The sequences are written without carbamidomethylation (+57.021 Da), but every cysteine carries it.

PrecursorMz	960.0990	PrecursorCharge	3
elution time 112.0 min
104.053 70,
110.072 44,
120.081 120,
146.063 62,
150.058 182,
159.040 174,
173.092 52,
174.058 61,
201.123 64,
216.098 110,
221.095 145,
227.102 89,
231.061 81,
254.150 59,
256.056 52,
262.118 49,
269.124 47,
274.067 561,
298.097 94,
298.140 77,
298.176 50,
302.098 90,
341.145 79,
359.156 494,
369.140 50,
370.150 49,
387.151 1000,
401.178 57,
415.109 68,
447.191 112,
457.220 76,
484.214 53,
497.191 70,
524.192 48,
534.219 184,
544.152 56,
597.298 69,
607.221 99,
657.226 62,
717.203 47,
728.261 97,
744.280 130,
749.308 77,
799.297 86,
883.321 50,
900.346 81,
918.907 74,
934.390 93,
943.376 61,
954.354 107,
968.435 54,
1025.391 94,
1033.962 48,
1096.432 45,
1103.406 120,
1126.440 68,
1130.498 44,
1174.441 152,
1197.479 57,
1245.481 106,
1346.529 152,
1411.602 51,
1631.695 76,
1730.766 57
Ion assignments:
150.058 → y1+
221.095 → y2+
447.191 → y4+
607.221 → y5+
744.280 → y6+
943.376 → y8+
1103.406 → y9+
1174.441 → y10+
1245.481 → y11+
1346.529 → y12+
1631.695 → y15+
1730.766 → y16+
159.040 → b1+
274.067 → b2+
387.151 → b3+
534.219 → b4+
749.308 → b6+
934.390 → b8+
256.056 → b2-H2O+
369.140 → b3-H2O+
359.156 → a3+
173.092 → internal AT
216.098 → internal NT
227.102 → internal PE
262.118 → internal FN
298.097 → internal HC
298.140 → internal PEA
401.178 → internal NTNA
497.191 → internal CAQH
524.192 → internal HCPE
104.053 → imm. M
110.072 → imm. H
120.081 → imm. F
Candidate: (carb)-DDLFNTNATIVATLTAACAQHCPEAM - near certain
Chemical formula: C119H188N34O43S3; Error: +0.7 ppm; Backbone bonds with an ion: 18 of 25; Source protein: Malate dehydrogenase, mitochondrial (MDH2, P40926); Protein positions: 111-136; Species: Homo sapiens

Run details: Taxon: Homo sapiens. Experimental condition: method: Q Exactive. How were the ions fragmented? By HCD.